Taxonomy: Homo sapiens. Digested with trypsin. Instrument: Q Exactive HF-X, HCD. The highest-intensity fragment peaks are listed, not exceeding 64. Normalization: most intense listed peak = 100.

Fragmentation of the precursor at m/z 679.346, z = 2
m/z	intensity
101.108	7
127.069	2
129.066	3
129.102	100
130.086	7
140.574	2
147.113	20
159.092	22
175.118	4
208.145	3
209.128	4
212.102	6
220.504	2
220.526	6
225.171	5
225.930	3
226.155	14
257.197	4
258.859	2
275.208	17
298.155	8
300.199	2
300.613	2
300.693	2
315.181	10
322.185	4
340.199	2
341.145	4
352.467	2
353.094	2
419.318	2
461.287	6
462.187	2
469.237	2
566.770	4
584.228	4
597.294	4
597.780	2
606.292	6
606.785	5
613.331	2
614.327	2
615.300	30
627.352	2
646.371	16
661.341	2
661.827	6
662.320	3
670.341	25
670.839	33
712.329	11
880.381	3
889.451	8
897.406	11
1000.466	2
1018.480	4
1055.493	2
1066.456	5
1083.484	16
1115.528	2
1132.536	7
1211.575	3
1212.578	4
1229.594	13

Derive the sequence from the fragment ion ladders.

Given a precursor m/z of 679.346 and a charge of 2+, the neutral mass equals 1356.677 Da.

y ladder from the C-terminus, baseline water + proton = 19.018:
y1 147.113: +128.095 = K
y2 275.208: +128.095 = K
y3 461.287: +186.079 = W
y5 646.371: +185.084 = maybe A + N, or G + Q; order not shown
y ion 889.451: +243.080 = maybe D + Q, or E + N; order not shown
y ion 1018.480: +129.029 = E
y ion 1132.536: +114.056 = N
y ion 1229.594: +97.058 = P
End of the y ladder to MH+: 128.09 = K

From a start of one proton (1.007), the b ions read from the N-terminal end:
b2 226.155: +225.148 = maybe K + P; order not shown
b3 340.199: +114.044 = N
b4 469.237: +129.038 = E
b ion 597.294: +128.057 = maybe Q, or A + G; order not shown
b ion 712.329: +115.035 = D
b ion 897.406: +185.077 = maybe A + N, or G + Q; order not shown
b ion 1083.484: +186.078 = W
b ion 1211.575: +128.091 = K
Delta mass, final b ion to full peptide (MH+ minus water): 128.10 = K

From these steps alone: KPNE{128.057}D{185.077}WKK.

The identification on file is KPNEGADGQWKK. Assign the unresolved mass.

- GA: calculated 128.059, observed 128.057
- GQ: calculated 185.080, observed 185.077
Calculated mass 1356.679 Da; observed 1356.677 Da.

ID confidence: very strong, 99%
Fragment ions:
- y1+, 147.11
- y2+, 275.21
- y3+, 461.29
- y5+, 646.37
- y8+, 889.45
- y9+, 1018.48
- y10+, 1132.54
- y10++, 566.77
- y11+, 1229.59
- y11++, 615.30
- b2+, 226.16
- b3+, 340.20
- b4+, 469.24
- b6+, 597.29
- b7+, 712.33
- b9+, 897.41
- b10+, 1083.48
- b11+, 1211.58
- b11++, 606.29
- y1-H2O+, 129.10
- y1-NH3+, 130.09
- y2-H2O+, 257.20
- y9-H2O+, 1000.47
- y10-NH3+, 1115.53
- y11-NH3+, 1212.58
- y11-NH3++, 606.79
- b2-H2O+, 208.15
- b2-NH3+, 209.13
- b3-H2O+, 322.19
- b9-NH3+, 880.38
- b10-NH3+, 1066.46
- b11-NH3++, 597.78
- a1+, 101.11
- a10+, 1055.49
- prec-H2O++, 670.34
- prec-NH3++, 670.84
- internal GA, 129.07
- internal PN, 212.10
- internal WK, 315.18
- internal PNE, 341.15
- internal PNEGAD, 584.23
- Imm-W, 159.09